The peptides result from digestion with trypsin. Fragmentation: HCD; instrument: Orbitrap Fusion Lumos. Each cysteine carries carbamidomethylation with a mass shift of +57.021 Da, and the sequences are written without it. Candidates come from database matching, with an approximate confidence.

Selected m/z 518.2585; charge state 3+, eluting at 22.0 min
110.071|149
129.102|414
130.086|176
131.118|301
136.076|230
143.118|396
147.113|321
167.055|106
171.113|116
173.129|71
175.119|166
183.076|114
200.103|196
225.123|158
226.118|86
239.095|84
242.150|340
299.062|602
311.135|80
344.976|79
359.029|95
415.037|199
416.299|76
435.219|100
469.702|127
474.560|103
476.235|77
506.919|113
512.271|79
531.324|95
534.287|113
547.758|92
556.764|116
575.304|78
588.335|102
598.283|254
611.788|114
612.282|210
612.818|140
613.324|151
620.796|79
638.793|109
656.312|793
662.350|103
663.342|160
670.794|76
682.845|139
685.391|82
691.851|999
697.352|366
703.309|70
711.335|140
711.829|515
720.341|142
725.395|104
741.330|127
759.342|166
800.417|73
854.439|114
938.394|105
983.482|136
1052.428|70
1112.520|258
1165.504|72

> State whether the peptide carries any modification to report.
No, none to report.

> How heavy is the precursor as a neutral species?
1551.754 Da, from (m/z − 1.00728) × 3.

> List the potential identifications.
LQAQEEEHQEALK (confident)

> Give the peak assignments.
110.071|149 H immonium
129.102|414 y(1)-H2O
130.086|176 y(1)-NH3
131.118|301 ?
136.076|230 ?
143.118|396 ?
147.113|321 y(1)
167.055|106 ?
171.113|116 ?
173.129|71 ?
175.119|166 ?
183.076|114 ?
200.103|196 ?
225.123|158 b(2)-NH3
226.118|86 ?
239.095|84 ?
242.150|340 b(2)
299.062|602 ?
311.135|80 ?
344.976|79 ?
359.029|95 ?
415.037|199 ?
416.299|76 ?
435.219|100 ?
469.702|127 ?
474.560|103 ?
476.235|77 ?
506.919|113 ?
512.271|79 ?
531.324|95 ?
534.287|113 ?
547.758|92 y(9)-H2O 2+
556.764|116 y(9) 2+
575.304|78 ?
588.335|102 y(5)
598.283|254 ?
611.788|114 y(10)-H2O 2+
612.282|210 y(10)-NH3 2+
612.818|140 ?
613.324|151 ?
620.796|79 y(10) 2+
638.793|109 ?
656.312|793 y(11) 2+
662.350|103 ?
663.342|160 ?
670.794|76 ?
682.845|139 ?
685.391|82 ?
691.851|999 ?
697.352|366 ?
703.309|70 ?
711.335|140 y(12)-H2O 2+
711.829|515 y(12)-NH3 2+
720.341|142 y(12) 2+
725.395|104 y(6)
741.330|127 ?
759.342|166 ?
800.417|73 ?
854.439|114 y(7)
938.394|105 ?
983.482|136 y(8)
1052.428|70 ?
1112.520|258 y(9)
1165.504|72 ?
Likely co-fragmented peptide: KGHEENGDAVTEPQVAEEK (4+, m/z 517.50): 476.235 y(4), 575.304 y(5), 800.417 y(7), 938.394 b(9)